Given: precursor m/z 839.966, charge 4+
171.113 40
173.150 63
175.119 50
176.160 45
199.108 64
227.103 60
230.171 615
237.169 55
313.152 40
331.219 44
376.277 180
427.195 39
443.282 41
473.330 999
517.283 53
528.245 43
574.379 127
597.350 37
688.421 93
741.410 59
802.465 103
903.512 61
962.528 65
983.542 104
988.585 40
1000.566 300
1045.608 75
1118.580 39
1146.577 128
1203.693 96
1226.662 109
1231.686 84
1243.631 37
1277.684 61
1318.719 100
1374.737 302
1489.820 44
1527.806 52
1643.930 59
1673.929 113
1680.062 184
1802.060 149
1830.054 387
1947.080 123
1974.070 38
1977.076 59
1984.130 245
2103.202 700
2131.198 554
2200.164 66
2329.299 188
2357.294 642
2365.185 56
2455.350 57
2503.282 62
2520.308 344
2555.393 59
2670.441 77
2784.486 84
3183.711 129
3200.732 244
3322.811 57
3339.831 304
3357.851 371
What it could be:
1. (+229.16)-TGENK(+229.16)GWSGPK(+229.16)PGFPEPTNNTPK(+229.16)	99%
Monoisotopic mass: 3355.8336 Da
Share of listed intensity explained: 66%
Cleavages seen: 16 of 22
Protein match: Double-stranded RNA-binding protein Staufen homolog 2 (STAU2, Q9NUL3)
Position in protein: 388-410
Neutral mass: 3355.835 Da
Order not fixed by the main ion series: G2-E3, N4-K5, G9-K11, P12-G13, P15-E16
Identified fragments: int. PT-CO at 171.113, int. PT at 199.108, int. PE at 227.103, tag ion at 230.171, y2^2 at 237.169, int. PTN at 313.152, b1 at 331.219, y1 at 376.277, int. PTNN at 427.195, y2 at 473.330, b3 at 517.283, int. PGFPE at 528.245, y3 at 574.379, y4 at 688.421, y5 at 802.465, y6 at 903.512, y7-NH3 at 983.542, b5 at 988.585, y7 at 1000.566, b6 at 1045.608, a7 at 1203.693, y9 at 1226.662, b7 at 1231.686, b8 at 1318.719, y12 at 1527.806, a11 at 1802.060, b11 at 1830.054, b13 at 1984.130, a14 at 2103.202, b14 at 2131.198, a16 at 2329.299, b16 at 2357.294, b18 at 2555.393

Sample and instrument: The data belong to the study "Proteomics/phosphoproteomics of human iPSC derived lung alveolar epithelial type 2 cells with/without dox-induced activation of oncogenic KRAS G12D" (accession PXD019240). Origin (species): Homo sapiens. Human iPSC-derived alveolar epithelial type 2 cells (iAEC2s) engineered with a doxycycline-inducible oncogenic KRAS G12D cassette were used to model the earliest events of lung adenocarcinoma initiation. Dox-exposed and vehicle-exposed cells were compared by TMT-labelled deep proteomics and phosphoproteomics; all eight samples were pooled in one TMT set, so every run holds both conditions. Recorded for this sample: strain: iPSC line with NKX2-1 GFP and SFTPC tdTomato reporters; material: iPSC-derived alveolar epithelial type 2 cells; genotype: doxycycline-inducible KRAS G12D in AAVS1; extract: whole proteome; tmt mix: doxycycline vs vehicle. The protein sample was treated with trypsin for digestion. The instrument in this experiment was Q Exactive HF-X. Fragment m/z values are singly charged equivalents where a charge could be assigned, and as recorded otherwise.